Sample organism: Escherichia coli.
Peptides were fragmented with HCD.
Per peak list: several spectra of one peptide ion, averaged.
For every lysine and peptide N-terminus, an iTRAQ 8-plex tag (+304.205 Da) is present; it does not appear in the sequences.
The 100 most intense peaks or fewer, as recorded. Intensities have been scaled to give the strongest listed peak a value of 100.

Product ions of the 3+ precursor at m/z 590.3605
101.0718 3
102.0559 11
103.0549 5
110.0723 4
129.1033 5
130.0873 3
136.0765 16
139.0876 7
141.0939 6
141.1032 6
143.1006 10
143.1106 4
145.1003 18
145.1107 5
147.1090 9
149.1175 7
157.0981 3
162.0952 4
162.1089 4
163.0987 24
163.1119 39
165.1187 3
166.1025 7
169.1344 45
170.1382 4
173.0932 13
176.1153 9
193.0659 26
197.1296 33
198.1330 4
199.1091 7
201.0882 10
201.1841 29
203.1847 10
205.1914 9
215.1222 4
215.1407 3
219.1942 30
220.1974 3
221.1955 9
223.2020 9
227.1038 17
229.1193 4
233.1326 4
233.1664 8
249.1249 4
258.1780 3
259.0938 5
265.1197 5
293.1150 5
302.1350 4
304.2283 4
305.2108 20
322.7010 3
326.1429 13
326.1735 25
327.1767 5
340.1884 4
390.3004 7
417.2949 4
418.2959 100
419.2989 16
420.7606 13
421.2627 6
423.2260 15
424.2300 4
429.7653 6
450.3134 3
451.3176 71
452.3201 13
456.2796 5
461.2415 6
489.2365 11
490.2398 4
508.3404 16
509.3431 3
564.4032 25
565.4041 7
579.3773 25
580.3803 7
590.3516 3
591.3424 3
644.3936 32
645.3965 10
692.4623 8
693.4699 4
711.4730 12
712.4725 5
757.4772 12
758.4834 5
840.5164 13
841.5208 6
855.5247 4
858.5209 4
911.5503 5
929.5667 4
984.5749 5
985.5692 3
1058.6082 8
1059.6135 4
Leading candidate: LPELTAEFIK
Chance of being right: 0.99
Not ruled out: none found
Monoisotopic mass: 1768.0596 Da; Explained intensity: 39%; Source protein: Trigger factor (tig, P0A850); Protein positions: 245-254; Order not shown by the fragments: P2-E3
Assigned peaks: 418.2959 -> b1 | 451.3176 -> y1 | 644.3936 -> b3 | 564.4032 -> y2 | 305.2108 -> intact tag | 419.2989 -> b1 isotope | 840.5164 -> y4 | 420.7606 -> y4++ | 452.3201 -> y1 isotope | 711.4730 -> y3 | 757.4772 -> b4 | 102.0559 -> immonium E | 645.3965 -> b3 isotope | 1058.6082 -> b7 | 390.3004 -> a1 | 565.4041 -> y2 isotope | 841.5208 -> y4 isotope | 421.2627 -> y4++ isotope | 461.2415 -> int(AEFI) | 456.2796 -> y5++ | 712.4725 -> y3 isotope | 911.5503 -> y5 | 758.4834 -> b4 isotope | 1059.6135 -> b7 isotope | 302.1350 -> int(TAE) | 858.5209 -> b5 | 929.5667 -> b6 | 340.1884 -> int(PEL) | 693.4699 -> y3-H2O